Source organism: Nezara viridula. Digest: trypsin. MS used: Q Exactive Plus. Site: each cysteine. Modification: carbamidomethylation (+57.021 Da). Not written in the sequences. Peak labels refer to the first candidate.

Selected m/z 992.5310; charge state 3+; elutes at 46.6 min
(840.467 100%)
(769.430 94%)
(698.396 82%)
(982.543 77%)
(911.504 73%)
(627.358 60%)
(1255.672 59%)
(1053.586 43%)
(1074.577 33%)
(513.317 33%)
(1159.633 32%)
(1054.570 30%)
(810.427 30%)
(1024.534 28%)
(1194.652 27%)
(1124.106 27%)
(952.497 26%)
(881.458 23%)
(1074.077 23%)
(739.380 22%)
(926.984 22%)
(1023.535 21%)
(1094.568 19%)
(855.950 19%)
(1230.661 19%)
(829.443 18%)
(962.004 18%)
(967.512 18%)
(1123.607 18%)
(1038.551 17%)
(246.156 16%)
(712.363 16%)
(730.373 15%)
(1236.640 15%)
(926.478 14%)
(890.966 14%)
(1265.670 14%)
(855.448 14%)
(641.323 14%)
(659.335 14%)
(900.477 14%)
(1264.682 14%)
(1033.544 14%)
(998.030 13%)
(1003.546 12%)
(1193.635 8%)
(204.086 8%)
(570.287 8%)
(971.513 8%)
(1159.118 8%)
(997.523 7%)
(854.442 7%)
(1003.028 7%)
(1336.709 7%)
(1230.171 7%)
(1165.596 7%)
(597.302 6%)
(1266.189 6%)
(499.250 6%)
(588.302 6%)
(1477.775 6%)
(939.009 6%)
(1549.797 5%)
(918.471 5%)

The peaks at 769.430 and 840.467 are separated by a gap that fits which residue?
Delta = 71.037; match: alanine (A) (residue mass 71.037).

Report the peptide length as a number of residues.
Length: 35 residues.

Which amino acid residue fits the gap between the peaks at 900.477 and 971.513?
Taking the difference yields 71.036, in agreement with alanine (A), residue mass 71.037.

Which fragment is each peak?
246.16 y2+ +AR, 513.32 y5+ +PAV, 627.36 y6+ +N, 698.40 y7+ +A, 769.43 y8+ +A, 840.47 y9+ +A, 911.50 y10+ +A, 982.54 y11+ +A, 1053.59 y12+ +A, 939.01 y21++, 967.51 y22++ +G, 1003.03 y23++ +A, 1038.55 y24++ +A, 1074.08 y25++ +A, 1123.61 y26++ +V, 1159.12 y27++ +A, 1194.65 y28++ +A, 1230.17 y29++ +A, 1265.67 y30++ +A, 588.30 b7+, 659.34 b8+ +A, 730.37 b9+ +A, 829.44 b10+ +V, 900.48 b11+ +A, 971.51 b12+ +A, 1255.67 b15+ +AGR, 855.45 b20++, 890.97 b21++ +A, 926.48 b22++ +A, 962.00 b23++ +A, 997.52 b24++ +A, 499.25 b6-H2O+, 570.29 b7-H2O+, 641.32 b8-H2O+, 712.36 b9-H2O+, 1024.53 b13-H2O+, 855.95 b20++ isotope, 926.98 b22++ isotope, 998.03 b24++ isotope, 1074.58 y25++ isotope, 1124.11 y26++ isotope

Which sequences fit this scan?
#1 SSISAAAAAVAAAGRPTANAAAAAAAAAANPAVAR (near certain, 99%)

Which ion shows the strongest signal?
What appears at m/z 840.467 is y9+, namely the last 9 residues (AAANPAVAR), charge 1+.

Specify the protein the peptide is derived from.
Polyadenylate-binding protein (NEZAVI_LOCUS14044, A0A9P0HQM8), residues 488 to 522.